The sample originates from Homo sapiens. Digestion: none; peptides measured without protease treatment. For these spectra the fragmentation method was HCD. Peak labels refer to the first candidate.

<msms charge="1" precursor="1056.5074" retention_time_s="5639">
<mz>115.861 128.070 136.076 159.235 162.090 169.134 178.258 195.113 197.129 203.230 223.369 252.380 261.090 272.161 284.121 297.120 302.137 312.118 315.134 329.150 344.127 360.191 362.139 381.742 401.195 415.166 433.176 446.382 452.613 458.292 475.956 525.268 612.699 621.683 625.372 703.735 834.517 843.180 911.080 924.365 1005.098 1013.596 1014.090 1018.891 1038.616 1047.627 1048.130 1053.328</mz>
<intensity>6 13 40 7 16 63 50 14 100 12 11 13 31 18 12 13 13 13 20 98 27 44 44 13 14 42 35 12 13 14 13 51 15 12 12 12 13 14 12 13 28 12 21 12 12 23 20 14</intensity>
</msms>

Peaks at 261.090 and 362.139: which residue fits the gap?
The gap equals 101.049 and corresponds to threonine (T), which has a residue mass of 101.048.

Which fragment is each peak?
329.150  y2 +YF
525.268  y4 +PV
261.090  b2 +ME
362.139  b3 +T
433.176  b4 +A
415.166  b4-H2O
272.161  int TAV
302.137  int ETA
360.191  int PVY
136.076  immonium Y

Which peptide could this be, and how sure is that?
1. METAVPVYF 99%

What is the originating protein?
BOS complex subunit NCLN (NCLN, Q969V3), residues 137 to 145.

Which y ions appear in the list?
y2 and y4.

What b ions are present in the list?
b2, b3 and b4.

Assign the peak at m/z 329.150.
m/z 329.150 is y2: the last 2 residues (YF), charge 1+.